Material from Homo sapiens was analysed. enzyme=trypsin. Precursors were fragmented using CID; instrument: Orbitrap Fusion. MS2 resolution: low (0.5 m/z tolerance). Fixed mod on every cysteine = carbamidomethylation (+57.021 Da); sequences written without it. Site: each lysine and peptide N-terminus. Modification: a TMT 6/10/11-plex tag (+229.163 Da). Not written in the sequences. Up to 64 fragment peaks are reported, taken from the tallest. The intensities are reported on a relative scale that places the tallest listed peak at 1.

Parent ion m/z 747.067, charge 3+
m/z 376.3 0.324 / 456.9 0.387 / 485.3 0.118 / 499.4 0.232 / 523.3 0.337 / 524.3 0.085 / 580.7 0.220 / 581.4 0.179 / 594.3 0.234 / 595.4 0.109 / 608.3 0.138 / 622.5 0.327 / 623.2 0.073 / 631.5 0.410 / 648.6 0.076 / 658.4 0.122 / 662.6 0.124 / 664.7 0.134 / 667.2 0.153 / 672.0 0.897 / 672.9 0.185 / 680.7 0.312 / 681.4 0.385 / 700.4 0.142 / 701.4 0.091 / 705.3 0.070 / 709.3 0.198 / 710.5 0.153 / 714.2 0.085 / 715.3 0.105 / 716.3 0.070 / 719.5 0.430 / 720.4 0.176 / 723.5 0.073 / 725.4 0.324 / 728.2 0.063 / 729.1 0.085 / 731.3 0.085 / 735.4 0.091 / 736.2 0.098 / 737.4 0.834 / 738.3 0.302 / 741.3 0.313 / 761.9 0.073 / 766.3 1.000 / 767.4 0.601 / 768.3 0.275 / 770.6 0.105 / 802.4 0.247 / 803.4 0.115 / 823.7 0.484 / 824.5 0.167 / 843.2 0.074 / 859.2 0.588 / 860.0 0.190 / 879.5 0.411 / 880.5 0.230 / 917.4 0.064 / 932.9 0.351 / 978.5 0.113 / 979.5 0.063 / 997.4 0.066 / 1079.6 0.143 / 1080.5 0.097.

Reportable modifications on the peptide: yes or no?
The answer is no.

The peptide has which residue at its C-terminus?
That is lysine (K).

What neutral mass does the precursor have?
Using (m/z − 1.00728) × 3, the mass is 2238.179 Da.

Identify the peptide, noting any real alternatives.
VIEECHYTVLGDAFK (high)

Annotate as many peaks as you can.
376.3 [y1], 499.4 [b6^2], 523.3 [y2], 524.3 [y2+i], 580.7 [b7^2], 594.3 [y3], 595.4 [y3+i], 631.5 [b8^2], 680.7 [b9^2], 700.4 [b4], 709.3 [y4], 737.4 [b10^2], 741.3 [precursor-H2O^3], 766.3 [y5], 767.4 [y5+i], 770.6 [y11^2], 823.7 [b12^2], 859.2 [b13^2], 879.5 [y6], 880.5 [y6+i], 932.9 [b14^2], 978.5 [y7], 997.4 [b6], 1079.6 [y8], 1080.5 [y8+i]

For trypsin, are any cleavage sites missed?
No.

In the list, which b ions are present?
b4, b6, b7, b8, b9, b10, b12, b13 and b14.